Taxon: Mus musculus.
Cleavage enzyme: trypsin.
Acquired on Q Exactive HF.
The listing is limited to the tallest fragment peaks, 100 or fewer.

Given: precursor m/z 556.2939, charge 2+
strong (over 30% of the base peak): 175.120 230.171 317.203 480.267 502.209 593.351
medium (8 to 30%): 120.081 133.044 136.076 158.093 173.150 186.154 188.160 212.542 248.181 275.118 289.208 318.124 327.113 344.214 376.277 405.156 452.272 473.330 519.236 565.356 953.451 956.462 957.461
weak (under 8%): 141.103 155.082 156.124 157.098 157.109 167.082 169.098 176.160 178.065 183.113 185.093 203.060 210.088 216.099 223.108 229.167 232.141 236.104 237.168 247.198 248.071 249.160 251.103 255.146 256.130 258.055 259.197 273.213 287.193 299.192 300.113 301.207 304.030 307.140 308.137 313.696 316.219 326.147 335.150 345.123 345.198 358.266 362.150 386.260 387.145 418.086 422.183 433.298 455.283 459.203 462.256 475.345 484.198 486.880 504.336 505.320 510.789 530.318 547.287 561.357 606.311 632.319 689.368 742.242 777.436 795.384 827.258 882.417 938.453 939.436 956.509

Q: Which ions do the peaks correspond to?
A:
230.171: cleaved tag
480.267: b2
593.351: b3
175.120: y1
502.209: y4-NH3
317.203: b1
519.236: y4
136.076: Y immonium
452.272: a2
565.356: a3
318.124: y2-NH3
158.093: y1-NH3
133.044: C(cam) immonium
405.156: y3-NH3
289.208: a1
327.113: internal PSC[Carbamidomethyl]-H2O
185.093: internal PS
248.071: internal SC[Carbamidomethyl]
795.384: y6
462.256: b2-H2O
335.150: y2
777.436: b5
632.319: y5
157.098: internal PS-CO
345.123: internal PSC[Carbamidomethyl]
167.082: internal PS-H2O
422.183: y3
547.287: precursor-H2O++
157.109: y1-H2O

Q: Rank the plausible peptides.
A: [TMT6plex]-SYIPSC[Carbamidomethyl]R
Match probability: 0.99

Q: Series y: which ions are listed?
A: y1, y2, y3, y4, y5 and y6.

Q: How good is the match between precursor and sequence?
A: Calc. m/z 556.2920, error +3.4 ppm.